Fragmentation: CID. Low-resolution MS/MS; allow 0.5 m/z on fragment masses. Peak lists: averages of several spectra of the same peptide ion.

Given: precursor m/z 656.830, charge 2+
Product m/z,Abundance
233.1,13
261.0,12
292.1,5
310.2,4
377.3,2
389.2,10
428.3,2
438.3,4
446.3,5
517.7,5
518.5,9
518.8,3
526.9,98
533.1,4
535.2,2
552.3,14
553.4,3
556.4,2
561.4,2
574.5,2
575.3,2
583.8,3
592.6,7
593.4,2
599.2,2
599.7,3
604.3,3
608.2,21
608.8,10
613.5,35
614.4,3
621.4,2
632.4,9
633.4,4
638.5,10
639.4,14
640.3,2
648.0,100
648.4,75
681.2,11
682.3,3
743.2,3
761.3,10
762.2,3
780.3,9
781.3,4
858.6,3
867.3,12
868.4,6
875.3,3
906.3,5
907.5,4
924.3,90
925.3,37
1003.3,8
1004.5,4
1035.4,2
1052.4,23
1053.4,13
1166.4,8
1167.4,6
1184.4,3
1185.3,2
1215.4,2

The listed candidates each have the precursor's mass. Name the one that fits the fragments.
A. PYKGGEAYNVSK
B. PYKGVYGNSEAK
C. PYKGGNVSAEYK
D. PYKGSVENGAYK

It's D: PYKGSVENGAYK. b and y ions matched in the spectrum: 13 for A, 11 for B, 13 for C and 21 for D.

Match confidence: 0.99
Matched peaks: 233.1 is a2, 261.0 is b2, 292.1 is y2-18, 310.2 is y2, 389.2 is b3, 517.7 is y10-18^2, 526.9 is y10^2, 533.1 is b5, 535.2 is y5-17, 552.3 is y5, 553.4 is y5 13C, 604.3 is a6, 608.2 is y11^2, 632.4 is b6, 633.4 is b6 13C, 648.0 is parent-18^2, 681.2 is y6, 682.3 is y6 13C, 743.2 is b7-18, 761.3 is b7, 780.3 is y7, 781.3 is y7 13C, 867.3 is y8, 868.4 is y8 13C, 875.3 is b8, 906.3 is y9-18, 924.3 is y9, 925.3 is y9 13C, 1003.3 is b10, 1035.4 is y10-17, 1052.4 is y10, 1053.4 is y10 13C, 1166.4 is b11, 1167.4 is b11 13C